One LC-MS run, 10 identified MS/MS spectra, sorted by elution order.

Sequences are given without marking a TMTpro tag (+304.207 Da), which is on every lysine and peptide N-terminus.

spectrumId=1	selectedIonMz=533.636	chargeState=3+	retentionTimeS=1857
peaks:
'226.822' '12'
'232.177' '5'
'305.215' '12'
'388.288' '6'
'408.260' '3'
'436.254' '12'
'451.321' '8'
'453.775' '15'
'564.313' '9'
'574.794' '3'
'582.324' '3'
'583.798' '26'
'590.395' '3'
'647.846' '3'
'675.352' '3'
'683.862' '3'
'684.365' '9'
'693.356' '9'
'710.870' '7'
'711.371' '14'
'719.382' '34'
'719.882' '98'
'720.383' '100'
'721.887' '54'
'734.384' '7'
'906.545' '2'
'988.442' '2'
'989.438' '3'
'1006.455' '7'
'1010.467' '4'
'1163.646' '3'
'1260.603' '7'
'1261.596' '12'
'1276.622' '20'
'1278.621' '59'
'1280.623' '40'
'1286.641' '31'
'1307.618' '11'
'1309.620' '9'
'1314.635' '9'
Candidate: MQEGQNRK [0.90]
Modified residues: only the fixed ones | Explained intensity: 13% | Backbone bonds with an ion: 4 of 7 | Residues the ladder does not order: G4-R7
Ion assignments:
  451.321 y1+
  906.545 y5+
  453.775 y5++
  1163.646 y7+
  582.324 y7++
  436.254 b1+
  564.313 b2+
  693.356 b3+
  574.794 b7++
  590.395 y2-NH3+
  675.352 b3-H2O+
  408.260 a1+
  305.215 intact tag

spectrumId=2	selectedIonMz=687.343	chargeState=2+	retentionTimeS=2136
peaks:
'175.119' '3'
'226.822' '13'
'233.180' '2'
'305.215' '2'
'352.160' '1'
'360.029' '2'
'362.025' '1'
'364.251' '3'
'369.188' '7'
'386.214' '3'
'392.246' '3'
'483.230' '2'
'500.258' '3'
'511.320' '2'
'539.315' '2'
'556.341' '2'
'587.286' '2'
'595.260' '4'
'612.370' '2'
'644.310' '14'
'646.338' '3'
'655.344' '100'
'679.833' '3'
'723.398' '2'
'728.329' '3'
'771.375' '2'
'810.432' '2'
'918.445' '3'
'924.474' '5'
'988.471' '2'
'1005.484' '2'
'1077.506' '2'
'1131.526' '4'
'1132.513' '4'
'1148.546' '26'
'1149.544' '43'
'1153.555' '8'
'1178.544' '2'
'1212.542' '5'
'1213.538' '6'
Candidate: SFTM[+15.9949]SNPNR [0.90]
Modified residues: oxidation on M4 | Explained intensity: 50% | Backbone bonds with an ion: 6 of 8 | Residues the ladder does not order: T3-M4, P7-N8
Ion assignments:
  175.119 y1+
  386.214 y3+
  500.258 y4+
  587.286 y5+
  392.246 b1+
  539.315 b2+
  988.471 b6+
  369.188 y3-NH3+
  483.230 y4-NH3+
  771.375 y7-CH4SO+
  918.445 y8-CH4SO+
  723.398 b4-CH4SO+
  810.432 b5-CH4SO+
  924.474 b6-CH4SO+
  364.251 a1+
  511.320 a2+
  612.370 a3+
  655.344 p-CH4SO++
  305.215 intact tag

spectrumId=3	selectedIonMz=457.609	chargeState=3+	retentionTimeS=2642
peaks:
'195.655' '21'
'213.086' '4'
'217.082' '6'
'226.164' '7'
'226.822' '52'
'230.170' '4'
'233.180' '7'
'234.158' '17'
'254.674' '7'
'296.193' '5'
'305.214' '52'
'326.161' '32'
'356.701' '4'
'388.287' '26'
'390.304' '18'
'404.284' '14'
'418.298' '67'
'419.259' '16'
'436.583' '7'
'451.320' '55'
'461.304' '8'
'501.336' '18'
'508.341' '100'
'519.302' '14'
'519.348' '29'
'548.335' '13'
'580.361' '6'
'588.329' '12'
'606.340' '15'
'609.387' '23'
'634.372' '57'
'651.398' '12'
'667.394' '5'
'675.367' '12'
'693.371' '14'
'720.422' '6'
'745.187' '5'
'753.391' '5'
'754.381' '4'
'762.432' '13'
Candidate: ITDQTGK [0.95]
Modified residues: only the fixed ones | Explained intensity: 58% | Backbone bonds with an ion: 6 of 6 | Residues the ladder does not order: none
Ion assignments:
  451.320 y1+
  226.164 y1++
  508.341 y2+
  254.674 y2++
  609.387 y3+
  418.298 b1+
  519.348 b2+
  634.372 b3+
  762.432 b4+
  296.193 y3-H2O++
  720.422 y4-NH3+
  501.336 b2-H2O+
  390.304 a1+
  217.082 int TD
  305.214 intact tag

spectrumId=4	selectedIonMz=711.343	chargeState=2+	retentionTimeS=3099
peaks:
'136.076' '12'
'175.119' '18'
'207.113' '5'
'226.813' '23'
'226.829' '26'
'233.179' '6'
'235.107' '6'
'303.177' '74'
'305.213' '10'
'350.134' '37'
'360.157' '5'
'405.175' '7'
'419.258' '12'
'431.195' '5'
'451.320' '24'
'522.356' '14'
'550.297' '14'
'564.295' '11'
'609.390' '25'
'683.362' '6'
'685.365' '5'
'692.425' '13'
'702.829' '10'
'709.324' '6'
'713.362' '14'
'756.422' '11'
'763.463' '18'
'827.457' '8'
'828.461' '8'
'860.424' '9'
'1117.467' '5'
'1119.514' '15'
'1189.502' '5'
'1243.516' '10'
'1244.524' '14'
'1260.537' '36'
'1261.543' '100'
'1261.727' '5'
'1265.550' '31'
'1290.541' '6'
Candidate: NMYFSGDGAR [0.99]
Modified residues: only the fixed ones | Explained intensity: 30% | Backbone bonds with an ion: 6 of 9 | Residues the ladder does not order: S5-D7, G8-A9
Ion assignments:
  175.119 y1+
  303.177 y3+
  709.324 y7+
  419.258 b1+
  550.297 b2+
  713.362 b3+
  860.424 b4+
  1119.514 b7+
  685.365 a3+
  702.829 p-NH3++
  136.076 immonium Y
  305.213 intact tag

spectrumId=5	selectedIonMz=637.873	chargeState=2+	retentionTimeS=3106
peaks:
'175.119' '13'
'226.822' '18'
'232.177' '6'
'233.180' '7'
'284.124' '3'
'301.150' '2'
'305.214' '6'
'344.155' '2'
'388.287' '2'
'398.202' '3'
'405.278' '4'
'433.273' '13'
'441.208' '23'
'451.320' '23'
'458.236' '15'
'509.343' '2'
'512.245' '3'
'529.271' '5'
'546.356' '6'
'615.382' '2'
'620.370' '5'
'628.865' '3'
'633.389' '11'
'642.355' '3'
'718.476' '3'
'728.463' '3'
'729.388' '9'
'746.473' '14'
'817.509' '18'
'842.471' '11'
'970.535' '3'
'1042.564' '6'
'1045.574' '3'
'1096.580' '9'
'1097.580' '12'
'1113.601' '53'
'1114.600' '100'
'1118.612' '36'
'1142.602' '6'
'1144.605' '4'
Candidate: QLSLAPGER [0.99]
Modified residues: only the fixed ones | Explained intensity: 36% | Backbone bonds with an ion: 6 of 8 | Residues the ladder does not order: P6-E8
Ion assignments:
  175.119 y1+
  458.236 y4+
  529.271 y5+
  642.355 y6+
  729.388 y7+
  842.471 y8+
  433.273 b1+
  546.356 b2+
  633.389 b3+
  746.473 b4+
  817.509 b5+
  344.155 y3-NH3+
  441.208 y4-NH3+
  512.245 y5-NH3+
  615.382 b3-H2O+
  728.463 b4-H2O+
  405.278 a1+
  718.476 a4+
  628.865 p-H2O++
  284.124 int PGE
  305.214 intact tag

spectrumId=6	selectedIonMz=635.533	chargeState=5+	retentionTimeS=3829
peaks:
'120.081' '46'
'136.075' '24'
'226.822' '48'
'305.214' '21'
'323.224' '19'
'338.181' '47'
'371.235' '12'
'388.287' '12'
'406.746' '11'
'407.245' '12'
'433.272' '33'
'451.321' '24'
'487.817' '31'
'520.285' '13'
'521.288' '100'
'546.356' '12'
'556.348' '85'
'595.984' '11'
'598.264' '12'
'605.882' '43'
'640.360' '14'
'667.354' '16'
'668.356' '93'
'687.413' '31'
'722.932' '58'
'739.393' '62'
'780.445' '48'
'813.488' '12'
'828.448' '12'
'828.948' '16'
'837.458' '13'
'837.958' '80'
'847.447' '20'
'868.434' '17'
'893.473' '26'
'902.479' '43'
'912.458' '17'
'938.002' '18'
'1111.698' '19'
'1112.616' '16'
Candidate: QIDGEFKDNPLLHAGHNEPDYR [0.90]
Modified residues: only the fixed ones | Explained intensity: 19% | Backbone bonds with an ion: 6 of 21 | Residues the ladder does not order: D3-E5, F6-N9, P10-L12, H13-D20, Y21-R22
Ion assignments:
  338.181 y2+
  598.264 y10++
  433.272 b1+
  546.356 b2+
  847.447 b5+
  828.448 b9++
  120.081 immonium F
  136.075 immonium Y
  305.214 intact tag
  828.948 b9++ 13C

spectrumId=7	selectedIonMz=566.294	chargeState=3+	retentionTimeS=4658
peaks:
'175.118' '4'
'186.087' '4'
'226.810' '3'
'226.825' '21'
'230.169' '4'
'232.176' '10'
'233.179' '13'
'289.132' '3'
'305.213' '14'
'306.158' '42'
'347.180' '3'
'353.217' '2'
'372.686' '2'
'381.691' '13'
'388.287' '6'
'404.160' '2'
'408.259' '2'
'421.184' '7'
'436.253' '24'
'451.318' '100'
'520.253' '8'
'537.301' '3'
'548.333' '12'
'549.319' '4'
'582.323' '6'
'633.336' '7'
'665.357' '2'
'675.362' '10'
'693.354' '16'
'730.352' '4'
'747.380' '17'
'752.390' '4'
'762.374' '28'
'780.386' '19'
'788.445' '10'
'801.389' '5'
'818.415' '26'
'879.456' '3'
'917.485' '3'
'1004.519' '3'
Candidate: MEQSVANLVDMR [0.99]
Modified residues: only the fixed ones | Explained intensity: 54% | Backbone bonds with an ion: 10 of 11 | Residues the ladder does not order: E2-Q3
Ion assignments:
  175.118 y1+
  306.158 y2+
  421.184 y3+
  520.253 y4+
  633.336 y5+
  747.380 y6+
  818.415 y7+
  917.485 y8+
  1004.519 y9+
  436.253 b1+
  693.354 b3+
  780.386 b4+
  879.456 b5+
  289.132 y2-NH3+
  404.160 y3-NH3+
  730.352 y6-NH3+
  801.389 y7-NH3+
  762.374 b4-H2O+
  408.259 a1+
  537.301 a2+
  665.357 a3+
  752.390 a4+
  186.087 int AN
  305.213 intact tag

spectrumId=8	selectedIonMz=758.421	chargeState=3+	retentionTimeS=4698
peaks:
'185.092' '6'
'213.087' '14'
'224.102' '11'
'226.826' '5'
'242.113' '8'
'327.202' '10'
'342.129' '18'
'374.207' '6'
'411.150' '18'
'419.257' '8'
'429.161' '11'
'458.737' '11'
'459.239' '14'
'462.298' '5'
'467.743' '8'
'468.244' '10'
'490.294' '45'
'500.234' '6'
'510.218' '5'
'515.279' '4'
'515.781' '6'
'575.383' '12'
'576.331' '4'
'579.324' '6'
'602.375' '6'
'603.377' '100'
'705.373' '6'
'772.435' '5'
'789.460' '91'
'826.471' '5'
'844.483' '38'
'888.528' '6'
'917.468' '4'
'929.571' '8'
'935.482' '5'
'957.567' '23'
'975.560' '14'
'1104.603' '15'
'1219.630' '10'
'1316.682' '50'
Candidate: NAIPSGIPDESVPLYLQR [0.99]
Modified residues: only the fixed ones | Explained intensity: 81% | Backbone bonds with an ion: 11 of 17 | Residues the ladder does not order: P4-G6, P13-L14, Y15-R18
Ion assignments:
  579.324 y4+
  789.460 y6+
  888.528 y7+
  975.560 y8+
  1104.603 y9+
  1219.630 y10+
  1316.682 y11+
  419.257 b1+
  490.294 b2+
  603.377 b3+
  844.483 b6+
  957.567 b7+
  772.435 y6-NH3+
  826.471 b6-H2O+
  462.298 a2+
  575.383 a3+
  929.571 a7+
  185.092 int PS
  213.087 int PD
  224.102 int PSG-H2O
  242.113 int PSG
  342.129 int PDE
  374.207 int PLY
  429.161 int PDES

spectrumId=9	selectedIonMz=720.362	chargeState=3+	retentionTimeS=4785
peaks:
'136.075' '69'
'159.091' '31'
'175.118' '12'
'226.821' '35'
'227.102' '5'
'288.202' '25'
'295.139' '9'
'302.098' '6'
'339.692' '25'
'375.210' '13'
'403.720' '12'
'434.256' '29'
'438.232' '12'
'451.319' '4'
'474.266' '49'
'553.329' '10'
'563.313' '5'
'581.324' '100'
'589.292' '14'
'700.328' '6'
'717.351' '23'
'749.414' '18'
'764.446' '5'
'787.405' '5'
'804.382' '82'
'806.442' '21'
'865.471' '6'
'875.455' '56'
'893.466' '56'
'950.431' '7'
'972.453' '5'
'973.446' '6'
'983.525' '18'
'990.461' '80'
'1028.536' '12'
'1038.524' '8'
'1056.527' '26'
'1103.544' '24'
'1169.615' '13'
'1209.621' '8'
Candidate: EFPAGSYLWSQDGEIR [0.99]
Modified residues: only the fixed ones | Explained intensity: 83% | Backbone bonds with an ion: 13 of 15 | Residues the ladder does not order: P3-A4, G13-E14
Ion assignments:
  175.118 y1+
  288.202 y2+
  474.266 y4+
  589.292 y5+
  717.351 y6+
  804.382 y7+
  990.461 y8+
  1103.544 y9+
  434.256 b1+
  581.324 b2+
  749.414 b4+
  806.442 b5+
  893.466 b6+
  1056.527 b7+
  1169.615 b8+
  700.328 y6-NH3+
  972.453 y8-H2O+
  563.313 b2-H2O+
  875.455 b6-H2O+
  1038.524 b7-H2O+
  553.329 a2+
  865.471 a6+
  1028.536 a7+
  302.098 int DGE
  136.075 immonium Y
  159.091 immonium W

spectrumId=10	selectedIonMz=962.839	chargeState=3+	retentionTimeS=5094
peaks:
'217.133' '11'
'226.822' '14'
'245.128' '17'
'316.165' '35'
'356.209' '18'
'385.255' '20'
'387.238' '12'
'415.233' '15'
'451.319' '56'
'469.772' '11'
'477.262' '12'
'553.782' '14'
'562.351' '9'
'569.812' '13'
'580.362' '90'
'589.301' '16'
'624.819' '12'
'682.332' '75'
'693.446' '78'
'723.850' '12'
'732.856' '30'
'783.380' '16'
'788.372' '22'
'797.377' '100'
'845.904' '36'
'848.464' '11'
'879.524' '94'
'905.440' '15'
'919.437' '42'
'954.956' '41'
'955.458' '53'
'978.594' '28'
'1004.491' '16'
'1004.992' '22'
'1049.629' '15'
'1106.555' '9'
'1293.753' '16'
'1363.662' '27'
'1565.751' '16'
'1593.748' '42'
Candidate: RQQEMEAADTEPFAVWLEK [0.99]
Modified residues: only the fixed ones | Explained intensity: 88% | Backbone bonds with an ion: 13 of 18 | Residues the ladder does not order: R1-E6
Ion assignments:
  451.319 y1+
  580.362 y2+
  693.446 y3+
  879.524 y4+
  978.594 y5+
  1049.629 y6+
  1293.753 y8+
  1106.555 b6+
  553.782 b6++
  589.301 b7++
  624.819 b8++
  1363.662 b9+
  682.332 b9++
  732.856 b10++
  1593.748 b11+
  797.377 b11++
  845.904 b12++
  919.437 b13++
  954.956 b14++
  1004.491 b15++
  562.351 y2-H2O+
  723.850 b10-H2O++
  788.372 b11-H2O++
  1565.751 a11+
  217.133 int PF-CO
  245.128 int PF
  316.165 int PFA
  415.233 int PFAV
  955.458 b14++ 13C
  1004.992 b15++ 13C

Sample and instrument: Enzyme used for proteolysis: trypsin. The mass spectrometer was Orbitrap Fusion Lumos.